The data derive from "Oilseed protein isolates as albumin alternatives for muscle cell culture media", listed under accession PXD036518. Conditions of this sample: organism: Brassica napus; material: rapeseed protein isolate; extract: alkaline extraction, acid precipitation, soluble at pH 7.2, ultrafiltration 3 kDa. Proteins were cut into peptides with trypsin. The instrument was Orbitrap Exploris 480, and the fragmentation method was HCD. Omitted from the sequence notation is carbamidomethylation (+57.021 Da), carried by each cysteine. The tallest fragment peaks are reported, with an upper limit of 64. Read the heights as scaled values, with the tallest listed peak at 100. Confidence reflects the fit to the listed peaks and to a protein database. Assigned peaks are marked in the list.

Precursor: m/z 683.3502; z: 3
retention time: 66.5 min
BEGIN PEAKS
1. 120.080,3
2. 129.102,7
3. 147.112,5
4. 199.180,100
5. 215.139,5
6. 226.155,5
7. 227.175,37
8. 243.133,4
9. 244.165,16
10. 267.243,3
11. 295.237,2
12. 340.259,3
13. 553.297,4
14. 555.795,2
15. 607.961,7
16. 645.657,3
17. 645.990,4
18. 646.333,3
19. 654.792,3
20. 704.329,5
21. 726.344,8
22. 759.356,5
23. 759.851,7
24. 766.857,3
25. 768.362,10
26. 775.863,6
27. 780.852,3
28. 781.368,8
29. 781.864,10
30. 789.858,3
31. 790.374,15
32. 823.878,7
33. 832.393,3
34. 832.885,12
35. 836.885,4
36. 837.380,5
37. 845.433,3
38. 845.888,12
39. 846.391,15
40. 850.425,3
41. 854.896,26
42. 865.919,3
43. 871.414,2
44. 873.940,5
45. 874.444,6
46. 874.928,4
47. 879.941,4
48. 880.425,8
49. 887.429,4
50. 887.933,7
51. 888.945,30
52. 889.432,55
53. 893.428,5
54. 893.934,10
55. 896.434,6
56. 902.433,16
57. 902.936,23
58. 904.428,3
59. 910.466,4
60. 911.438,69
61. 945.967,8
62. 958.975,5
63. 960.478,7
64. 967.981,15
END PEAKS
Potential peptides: unassigned
Neutral mass: 2047.029 Da